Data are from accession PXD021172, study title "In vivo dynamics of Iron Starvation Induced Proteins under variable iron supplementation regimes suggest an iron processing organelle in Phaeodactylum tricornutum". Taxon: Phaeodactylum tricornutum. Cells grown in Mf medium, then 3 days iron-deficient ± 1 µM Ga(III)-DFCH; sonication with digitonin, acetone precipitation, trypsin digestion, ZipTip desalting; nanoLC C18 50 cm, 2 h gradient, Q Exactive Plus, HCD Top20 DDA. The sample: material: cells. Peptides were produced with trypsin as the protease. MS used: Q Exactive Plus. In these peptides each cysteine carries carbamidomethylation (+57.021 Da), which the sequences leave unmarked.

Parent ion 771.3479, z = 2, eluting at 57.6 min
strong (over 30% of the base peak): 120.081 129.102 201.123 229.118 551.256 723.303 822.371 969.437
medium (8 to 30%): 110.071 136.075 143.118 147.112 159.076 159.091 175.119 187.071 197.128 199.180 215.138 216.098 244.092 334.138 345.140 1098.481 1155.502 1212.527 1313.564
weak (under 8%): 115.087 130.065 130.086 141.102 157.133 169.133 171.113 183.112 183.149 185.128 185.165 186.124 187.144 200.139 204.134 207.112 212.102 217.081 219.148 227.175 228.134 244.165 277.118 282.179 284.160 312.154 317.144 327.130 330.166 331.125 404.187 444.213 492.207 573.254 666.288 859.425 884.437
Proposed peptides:
* DITGGEFVGDFRND (0.99)
Modified residues: none
Formula: C66H96N18O25
Calculated monoisotopic mass: 1540.6794 Da
Share of listed intensity explained: 68%
Bonds covered: 10 of 13
Peptide ends: one end was not made by the enzyme
Order taken from the database: D1-I2, R12-D14
Identified fragments: 404.187 is y3+ | 551.256 is y4+ | 666.288 is y5+ | 723.303 is y6+ | 822.371 is y7+ | 969.437 is y8+ | 1098.481 is y9+ | 1155.502 is y10+ | 1212.527 is y11+ | 1313.564 is y12+ | 229.118 is b2+ | 330.166 is b3+ | 444.213 is b5+ | 573.254 is b6+ | 312.154 is b3-H2O+ | 201.123 is a2+ | 159.076 is TG internal | 187.071 is GE internal | 187.144 is IT-CO internal | 197.128 is IT-H2O internal | 215.138 is IT internal | 216.098 is TGG internal | 244.092 is GGE internal | 277.118 is EF internal | 334.138 is GEF internal | 345.140 is TGGE internal | 120.081 is immonium F